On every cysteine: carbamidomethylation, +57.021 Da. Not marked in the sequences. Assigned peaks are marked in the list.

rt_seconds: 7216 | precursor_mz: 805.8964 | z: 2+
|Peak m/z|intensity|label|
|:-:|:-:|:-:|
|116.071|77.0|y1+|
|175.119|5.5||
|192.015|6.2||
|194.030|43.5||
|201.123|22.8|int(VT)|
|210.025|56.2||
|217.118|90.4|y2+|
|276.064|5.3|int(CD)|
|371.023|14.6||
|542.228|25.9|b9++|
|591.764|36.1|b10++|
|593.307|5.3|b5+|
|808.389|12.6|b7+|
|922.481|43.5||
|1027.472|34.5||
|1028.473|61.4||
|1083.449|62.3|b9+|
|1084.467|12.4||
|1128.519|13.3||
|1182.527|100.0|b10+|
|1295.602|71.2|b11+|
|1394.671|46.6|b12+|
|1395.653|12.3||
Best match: HVLNESQCDVLVTP (0.99)
Mods: only the fixed ones
Calculated monoisotopic mass: 1609.7770 Da
Mass error: +0.8 ppm
Intensity explained: 65%
Backbone bonds with an ion: 7 of 13
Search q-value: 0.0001
Protein: Universal stress protein family (PP_2648, Q88JK1)
Location: 296-309
Neutral mass: 1609.778 Da

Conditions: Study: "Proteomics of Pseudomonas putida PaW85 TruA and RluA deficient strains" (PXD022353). Sample: Pseudomonas putida KT2440. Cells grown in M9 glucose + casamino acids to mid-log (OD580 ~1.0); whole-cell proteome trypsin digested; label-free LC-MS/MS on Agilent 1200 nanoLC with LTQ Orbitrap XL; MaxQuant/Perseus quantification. Conditions of this sample: strain: PaW85 (KT2440 isogenic); material: whole cells; genotype: wild type; medium: M9 glucose + casamino acids; time: mid-log phase. Digestion protease: trypsin. Instrument | LTQ Orbitrap XL.